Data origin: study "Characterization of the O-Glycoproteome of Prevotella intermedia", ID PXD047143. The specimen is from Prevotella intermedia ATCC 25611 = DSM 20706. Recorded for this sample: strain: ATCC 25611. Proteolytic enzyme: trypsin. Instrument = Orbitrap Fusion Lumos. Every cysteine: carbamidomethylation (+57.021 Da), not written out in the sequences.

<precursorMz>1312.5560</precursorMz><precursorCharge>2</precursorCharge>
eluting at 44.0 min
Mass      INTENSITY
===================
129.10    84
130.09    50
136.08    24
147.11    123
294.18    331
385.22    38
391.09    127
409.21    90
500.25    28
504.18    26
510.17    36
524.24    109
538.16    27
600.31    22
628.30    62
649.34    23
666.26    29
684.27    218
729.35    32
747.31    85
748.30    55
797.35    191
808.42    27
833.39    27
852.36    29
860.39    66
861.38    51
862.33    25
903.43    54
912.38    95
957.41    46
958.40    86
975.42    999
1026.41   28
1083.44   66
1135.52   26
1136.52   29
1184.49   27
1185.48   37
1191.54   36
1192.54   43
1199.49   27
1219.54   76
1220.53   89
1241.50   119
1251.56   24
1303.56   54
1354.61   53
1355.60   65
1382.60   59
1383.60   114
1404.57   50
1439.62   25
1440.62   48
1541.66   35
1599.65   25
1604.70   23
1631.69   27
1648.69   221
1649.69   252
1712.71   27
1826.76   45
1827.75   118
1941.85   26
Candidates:
1) IDRNETMDPFYGTGNDICDDFK isolated at M+1 90%
Modifications: only the fixed ones
Calculated mass: 2622.1003 Da
Share of listed intensity explained: 84%
Backbone bonds with an ion: 17 of 21
Measured neutral mass: 2623.097 Da (M+1 peak)
Order taken from the database: I1-R3, N4-E5, P9-F10
Peak annotations: {"y1-H2O": 129.10, "y1-NH3": 130.09, "immonium Y": 136.08, "y1": 147.11, "y2": 294.18, "b3": 385.22, "CDD internal": 391.09, "y3": 409.21, "DICD internal": 504.18, "y4": 524.24, "CDDF internal": 538.16, "a5": 600.31, "b5": 628.30, "y5-H2O": 666.26, "y5": 684.27, "b6": 729.35, "y6": 797.35, "b7": 860.39, "y7": 912.38, "b8-H2O": 957.41, "b8-NH3": 958.40, "b8": 975.42, "y8": 1026.41, "y9": 1083.44, "y10": 1184.49, "b10": 1219.54, "b10+i": 1220.53, "y11": 1241.50, "p-NH3(2+)": 1303.56, "a11": 1354.61, "a11+i": 1355.60, "b11": 1382.60, "b11+i": 1383.60, "y12": 1404.57, "b12": 1439.62, "b12+i": 1440.62, "y14": 1648.69, "y14+i": 1649.69, "b16": 1826.76, "b16+i": 1827.75}